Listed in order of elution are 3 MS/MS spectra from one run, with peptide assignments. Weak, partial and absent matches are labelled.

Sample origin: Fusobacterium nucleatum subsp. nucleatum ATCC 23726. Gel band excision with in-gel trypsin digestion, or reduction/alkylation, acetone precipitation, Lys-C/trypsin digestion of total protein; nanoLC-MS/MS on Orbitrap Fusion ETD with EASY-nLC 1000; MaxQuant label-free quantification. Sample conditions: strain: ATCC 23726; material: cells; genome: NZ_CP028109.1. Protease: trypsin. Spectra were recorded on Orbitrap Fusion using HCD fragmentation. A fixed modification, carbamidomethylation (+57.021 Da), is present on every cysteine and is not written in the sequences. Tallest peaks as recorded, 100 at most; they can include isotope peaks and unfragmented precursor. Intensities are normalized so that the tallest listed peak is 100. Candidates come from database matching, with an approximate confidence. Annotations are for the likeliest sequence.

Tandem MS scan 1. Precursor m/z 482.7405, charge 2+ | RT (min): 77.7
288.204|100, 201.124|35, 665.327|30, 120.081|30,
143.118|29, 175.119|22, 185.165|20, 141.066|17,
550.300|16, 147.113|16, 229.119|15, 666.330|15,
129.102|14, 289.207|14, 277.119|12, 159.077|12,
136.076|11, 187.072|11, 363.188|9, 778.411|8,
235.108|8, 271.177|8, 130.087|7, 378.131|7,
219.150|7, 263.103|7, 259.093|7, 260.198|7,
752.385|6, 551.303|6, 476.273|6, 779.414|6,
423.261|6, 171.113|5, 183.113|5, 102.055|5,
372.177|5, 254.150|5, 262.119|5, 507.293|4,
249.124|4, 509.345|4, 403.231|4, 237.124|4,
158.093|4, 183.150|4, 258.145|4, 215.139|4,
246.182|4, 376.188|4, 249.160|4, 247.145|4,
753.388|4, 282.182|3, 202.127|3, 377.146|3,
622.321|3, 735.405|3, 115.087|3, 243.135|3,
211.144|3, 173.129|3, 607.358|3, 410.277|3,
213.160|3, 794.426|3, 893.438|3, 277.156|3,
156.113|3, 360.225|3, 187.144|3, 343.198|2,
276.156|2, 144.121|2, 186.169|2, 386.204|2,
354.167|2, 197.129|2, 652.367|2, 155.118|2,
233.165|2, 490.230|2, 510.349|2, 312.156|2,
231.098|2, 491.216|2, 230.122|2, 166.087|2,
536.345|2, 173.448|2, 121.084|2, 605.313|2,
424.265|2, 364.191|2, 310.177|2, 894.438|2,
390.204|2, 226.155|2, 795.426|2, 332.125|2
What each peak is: 175.119 -> y1 +R, 288.204 -> y2 +I, 403.231 -> y3 +D, 550.300 -> y4 +F, 665.327 -> y5 +D, 778.411 -> y6 +I, 893.438 -> y7 +D, 187.072 -> b2 +AD, 158.093 -> y1-NH3, 271.177 -> y2-NH3, 386.204 -> y3-NH3, 159.077 -> a2, 376.188 -> internal-IDF, 378.131 -> internal-DFD, 491.216 -> internal-DIDF, 120.081 -> F immonium, 121.084 -> F immonium M+1, 289.207 -> y2 M+1, 551.303 -> y4 M+1, 666.330 -> y5 M+1, 779.414 -> y6 M+1, 894.438 -> y7 M+1
Interpretation: ADIDFDIR, probability 99%
PTMs: none | Peptide ends: one end was not made by the enzyme

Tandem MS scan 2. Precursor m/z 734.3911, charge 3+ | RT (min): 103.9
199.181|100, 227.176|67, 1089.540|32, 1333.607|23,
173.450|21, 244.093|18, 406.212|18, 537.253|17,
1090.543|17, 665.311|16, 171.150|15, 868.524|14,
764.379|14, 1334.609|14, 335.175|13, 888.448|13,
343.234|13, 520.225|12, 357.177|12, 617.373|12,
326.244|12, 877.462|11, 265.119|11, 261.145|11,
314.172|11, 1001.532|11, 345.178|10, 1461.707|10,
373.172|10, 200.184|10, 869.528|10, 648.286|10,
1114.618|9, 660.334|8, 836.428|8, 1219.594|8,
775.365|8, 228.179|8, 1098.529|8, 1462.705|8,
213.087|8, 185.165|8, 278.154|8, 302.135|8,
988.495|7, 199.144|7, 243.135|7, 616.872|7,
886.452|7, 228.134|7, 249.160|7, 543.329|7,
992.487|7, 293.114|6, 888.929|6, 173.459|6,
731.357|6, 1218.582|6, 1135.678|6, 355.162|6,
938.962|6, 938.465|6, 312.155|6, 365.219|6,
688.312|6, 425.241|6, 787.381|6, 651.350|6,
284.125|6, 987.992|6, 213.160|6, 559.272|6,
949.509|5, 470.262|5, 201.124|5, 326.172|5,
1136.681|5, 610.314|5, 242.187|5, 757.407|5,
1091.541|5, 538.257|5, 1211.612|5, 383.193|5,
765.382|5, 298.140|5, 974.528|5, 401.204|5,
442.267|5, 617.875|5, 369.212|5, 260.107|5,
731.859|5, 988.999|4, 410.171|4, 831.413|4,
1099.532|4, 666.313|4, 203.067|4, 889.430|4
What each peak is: 278.154 -> y2 +MK, 335.175 -> y3 +G, 406.212 -> y4 +A, 537.253 -> y5 +M, 665.311 -> y6 +Q, 764.379 -> y7 +V, 877.462 -> y8 +I, 992.487 -> y9 +D, 1089.540 -> y10 +P, 1218.582 -> y11 +E, 1333.607 -> y12 +D, 1461.707 -> y13 +K, 731.357 -> y13²⁺, 831.413 -> y15²⁺ +SL, 888.929 -> y16²⁺ +N[+0.9840], 938.465 -> y17²⁺ +V, 987.992 -> y18²⁺ +V, 227.176 -> b2 +LI, 326.244 -> b3 +V, 520.225 -> y5-NH3, 648.286 -> y6-NH3, 199.181 -> a2, 171.150 -> internal-VV-CO, 185.165 -> internal-IV-CO, 199.144 -> internal-VV, 201.124 -> internal-SL, 203.067 -> internal-N[+0.9840]S, 213.087 -> internal-PD, 213.160 -> internal-IV, 228.134 -> internal-VQ, 242.187 -> internal-LK, 260.107 -> internal-QM, 284.125 -> internal-VN[+0.9840]S-H2O, 302.135 -> internal-VN[+0.9840]S, 314.172 -> internal-VVN[+0.9840], 326.172 -> internal-PDI, 355.162 -> internal-KDE-H2O, 373.172 -> internal-KDE, 401.204 -> internal-VVN[+0.9840]S, 425.241 -> internal-PDIV, 200.184 -> a2 M+1, 228.179 -> b2 M+1, 538.257 -> y5 M+1, 666.313 -> y6 M+1, 731.859 -> y13²⁺ M+1, 765.382 -> y7 M+1, 889.430 -> y16²⁺ M+1, 938.962 -> y17²⁺ M+1, 988.495 -> y18²⁺ M+1, 988.999 -> y18²⁺ M+2, 1090.543 -> y10 M+1, 1091.541 -> y10 M+2, 1219.594 -> y11 M+1, 1334.609 -> y12 M+1, 1462.705 -> y13 M+1
Interpretation: LIVVN[+0.9840]SLKDEPDIVQMAGMK, probability 98%
PTMs: deamidation on N5

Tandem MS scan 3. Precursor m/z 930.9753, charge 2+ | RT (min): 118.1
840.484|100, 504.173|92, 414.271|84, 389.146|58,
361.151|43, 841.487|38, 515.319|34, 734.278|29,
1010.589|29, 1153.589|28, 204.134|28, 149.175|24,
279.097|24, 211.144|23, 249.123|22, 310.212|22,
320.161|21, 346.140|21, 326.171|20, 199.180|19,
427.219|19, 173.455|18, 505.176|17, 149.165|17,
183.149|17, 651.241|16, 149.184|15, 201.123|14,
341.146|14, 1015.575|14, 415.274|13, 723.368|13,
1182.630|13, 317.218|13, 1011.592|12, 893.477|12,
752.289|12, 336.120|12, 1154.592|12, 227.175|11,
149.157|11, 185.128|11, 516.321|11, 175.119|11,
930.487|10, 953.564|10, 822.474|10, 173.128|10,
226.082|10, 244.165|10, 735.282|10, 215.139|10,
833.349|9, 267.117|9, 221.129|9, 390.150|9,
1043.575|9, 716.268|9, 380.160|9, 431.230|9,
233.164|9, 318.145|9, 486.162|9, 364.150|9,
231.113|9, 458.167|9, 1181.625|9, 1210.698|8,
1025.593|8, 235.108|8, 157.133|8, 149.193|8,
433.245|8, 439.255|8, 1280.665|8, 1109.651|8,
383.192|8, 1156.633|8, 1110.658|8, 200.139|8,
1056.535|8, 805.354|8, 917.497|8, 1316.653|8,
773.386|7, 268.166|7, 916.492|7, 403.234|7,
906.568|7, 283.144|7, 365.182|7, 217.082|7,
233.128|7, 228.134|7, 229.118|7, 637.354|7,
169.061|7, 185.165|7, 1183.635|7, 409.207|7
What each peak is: 204.134 -> y2 +GK, 317.218 -> y3 +I, 414.271 -> y4 +P, 515.319 -> y5 +T, 840.484 -> y8 +PLD, 953.564 -> y9 +I, 1010.589 -> y10 +G, 1109.651 -> y11 +V, 1210.698 -> y12 +T, 169.061 -> b2 +AD[-18.0106], 226.082 -> b3 +G, 389.146 -> b4 +Y, 504.173 -> b5 +D, 651.241 -> b6 +F, 752.289 -> b7 +T, 822.474 -> y8-H2O, 486.162 -> b5-H2O, 734.278 -> b7-H2O, 833.349 -> b8-H2O, 361.151 -> a4, 268.166 -> internal-GIP, 326.171 -> internal-PLD, 336.120 -> internal-GYD, 346.140 -> internal-DFT-H2O, 364.150 -> internal-DFT, 427.219 -> internal-PLDT, 439.255 -> internal-IPLD, 637.354 -> internal-PLDTPI, 390.150 -> b4 M+1, 415.274 -> y4 M+1, 505.176 -> b5 M+1, 516.321 -> y5 M+1, 735.282 -> b7-H2O M+1, 841.487 -> y8 M+1, 1011.592 -> y10 M+1, 1110.658 -> y11 M+1
Interpretation: AD[-18.0106]GYDFTVGIPLDTPIGK, probability 75%; or ADGYD[-18.0106]FTVGIPLDTPIGK, probability 10%